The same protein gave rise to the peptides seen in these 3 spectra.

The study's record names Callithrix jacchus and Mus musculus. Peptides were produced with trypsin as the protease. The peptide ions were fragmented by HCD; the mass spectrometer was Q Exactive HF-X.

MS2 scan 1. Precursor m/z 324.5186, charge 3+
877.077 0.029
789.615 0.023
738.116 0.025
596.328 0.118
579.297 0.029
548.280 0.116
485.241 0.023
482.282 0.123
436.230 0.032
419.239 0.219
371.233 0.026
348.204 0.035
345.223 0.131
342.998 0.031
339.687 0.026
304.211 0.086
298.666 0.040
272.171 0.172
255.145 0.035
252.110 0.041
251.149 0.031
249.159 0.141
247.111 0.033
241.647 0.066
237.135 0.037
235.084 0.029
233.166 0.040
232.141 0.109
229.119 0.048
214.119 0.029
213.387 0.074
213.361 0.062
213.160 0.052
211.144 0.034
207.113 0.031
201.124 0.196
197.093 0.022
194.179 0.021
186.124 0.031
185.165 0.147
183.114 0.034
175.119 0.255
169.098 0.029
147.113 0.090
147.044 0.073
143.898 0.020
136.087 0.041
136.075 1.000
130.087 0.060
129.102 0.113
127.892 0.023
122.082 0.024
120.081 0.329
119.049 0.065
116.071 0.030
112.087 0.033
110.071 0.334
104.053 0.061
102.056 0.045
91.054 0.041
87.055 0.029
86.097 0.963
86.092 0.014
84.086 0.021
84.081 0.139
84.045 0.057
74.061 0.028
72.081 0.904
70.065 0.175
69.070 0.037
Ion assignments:
y1: 175.119
y2: 232.141
y3: 345.223
y4: 482.282
y4 2+: 241.647
y5: 596.328
y5 2+: 298.666
y6 2+: 348.204
y5-NH3: 579.297
y6-NH3 2+: 339.687
a2: 249.159
internal-IV-CO: 185.165
internal-VN-CO: 186.124
internal-IV: 213.160
internal-VN: 214.119
internal-HL: 251.149
internal-NH: 252.110
imm(V): 72.081
imm(L/I): 86.097
imm(N): 87.055
imm(H): 110.071
imm(R-NH3): 112.087
imm(Y): 136.075
Shortlist:
  YIVNHLGR: 99%

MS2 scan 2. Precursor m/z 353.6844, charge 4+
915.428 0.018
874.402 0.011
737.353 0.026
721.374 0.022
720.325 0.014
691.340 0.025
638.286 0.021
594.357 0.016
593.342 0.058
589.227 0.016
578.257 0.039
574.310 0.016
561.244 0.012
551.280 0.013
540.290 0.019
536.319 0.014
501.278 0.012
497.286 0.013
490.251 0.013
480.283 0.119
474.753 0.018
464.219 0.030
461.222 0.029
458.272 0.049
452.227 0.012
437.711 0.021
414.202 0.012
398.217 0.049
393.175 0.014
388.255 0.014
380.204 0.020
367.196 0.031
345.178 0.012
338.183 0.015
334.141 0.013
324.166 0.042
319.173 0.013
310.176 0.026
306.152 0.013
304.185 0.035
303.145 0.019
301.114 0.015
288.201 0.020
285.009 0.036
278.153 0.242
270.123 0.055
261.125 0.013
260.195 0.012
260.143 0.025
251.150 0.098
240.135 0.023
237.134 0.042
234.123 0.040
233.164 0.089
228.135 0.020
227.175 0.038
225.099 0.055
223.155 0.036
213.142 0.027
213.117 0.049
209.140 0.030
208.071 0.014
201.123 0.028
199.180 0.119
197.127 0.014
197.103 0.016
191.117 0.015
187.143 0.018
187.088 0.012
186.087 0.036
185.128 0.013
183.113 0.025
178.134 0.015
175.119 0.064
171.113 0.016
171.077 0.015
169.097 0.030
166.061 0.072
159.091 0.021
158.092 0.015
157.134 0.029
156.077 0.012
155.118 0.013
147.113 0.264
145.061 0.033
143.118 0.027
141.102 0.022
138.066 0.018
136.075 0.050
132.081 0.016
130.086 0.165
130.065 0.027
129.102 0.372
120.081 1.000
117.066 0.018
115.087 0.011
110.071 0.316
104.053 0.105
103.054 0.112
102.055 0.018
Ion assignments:
y1: 147.113
y2: 278.153
y3: 393.175
y4: 464.219
y5: 578.257
y6: 691.340
y8: 915.428
b3: 398.217
b4: 497.286
b6: 721.374
b8 2+: 474.753
y1-H2O: 129.102
y1-NH3: 130.086
y2-H2O: 260.143
y2-NH3: 261.125
b3-H2O: 380.204
a2: 233.164
internal-NA-CO: 158.092
internal-NA: 186.087
internal-SH-CO: 197.103
internal-HV-CO: 209.140
internal-IH-CO: 223.155
internal-SH: 225.099
internal-LN: 228.135
internal-HV: 237.134
internal-IH: 251.150
internal-NAD: 301.114
internal-HVS-H2O: 306.152
internal-HVS: 324.166
internal-SHL: 338.183
internal-SHLN: 452.227
internal-HVSH: 461.222
imm(M): 104.053
imm(H): 110.071
imm(F): 120.081
Shortlist:
  FIHVSHLNADMK: 99%

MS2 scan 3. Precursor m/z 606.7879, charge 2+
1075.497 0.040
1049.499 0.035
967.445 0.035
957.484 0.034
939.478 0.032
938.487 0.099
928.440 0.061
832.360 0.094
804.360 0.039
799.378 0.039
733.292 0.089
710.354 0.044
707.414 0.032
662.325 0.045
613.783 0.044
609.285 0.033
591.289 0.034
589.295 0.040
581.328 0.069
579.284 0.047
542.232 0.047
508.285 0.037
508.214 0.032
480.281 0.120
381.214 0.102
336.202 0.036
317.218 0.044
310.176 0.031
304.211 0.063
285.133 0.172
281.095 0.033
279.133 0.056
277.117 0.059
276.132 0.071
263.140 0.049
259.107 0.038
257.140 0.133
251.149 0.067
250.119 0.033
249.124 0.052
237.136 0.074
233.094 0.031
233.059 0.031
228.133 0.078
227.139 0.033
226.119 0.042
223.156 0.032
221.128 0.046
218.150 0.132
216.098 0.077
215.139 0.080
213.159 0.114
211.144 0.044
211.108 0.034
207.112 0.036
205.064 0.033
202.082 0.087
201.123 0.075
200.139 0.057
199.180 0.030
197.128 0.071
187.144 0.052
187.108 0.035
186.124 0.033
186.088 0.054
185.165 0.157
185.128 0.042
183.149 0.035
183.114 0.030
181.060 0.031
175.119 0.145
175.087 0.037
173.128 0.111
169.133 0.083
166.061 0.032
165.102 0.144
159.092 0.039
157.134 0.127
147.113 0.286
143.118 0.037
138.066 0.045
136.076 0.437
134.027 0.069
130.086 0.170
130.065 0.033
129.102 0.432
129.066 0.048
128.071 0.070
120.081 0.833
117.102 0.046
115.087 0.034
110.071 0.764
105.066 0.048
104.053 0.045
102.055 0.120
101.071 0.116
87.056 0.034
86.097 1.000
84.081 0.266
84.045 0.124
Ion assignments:
y1: 147.113
y2: 218.150
y3: 381.214
y4: 480.281
y8: 928.440
y9: 1075.497
b2: 285.133
b6: 733.292
b7: 832.360
y1-H2O: 129.102
y1-NH3: 130.086
y2-H2O: 200.139
y2-NH3: 201.123
a2: 257.140
imm(K-NH3): 84.081
imm(H): 110.071
imm(F): 120.081
imm(Y): 136.076
Shortlist:
  HFDFADVYAK: 99%

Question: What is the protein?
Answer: NADH dehydrogenase [ubiquinone] 1 alpha subcomplex subunit 9, mitochondrial (NDUFA9, F7B597, Callithrix jacchus).

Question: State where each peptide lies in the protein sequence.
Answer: YIVNHLGR (68-75), HFDFADVYAK (138-147), FIHVSHLNADMK (164-175).

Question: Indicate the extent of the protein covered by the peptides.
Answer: 30 of the 377 residues, or 8%.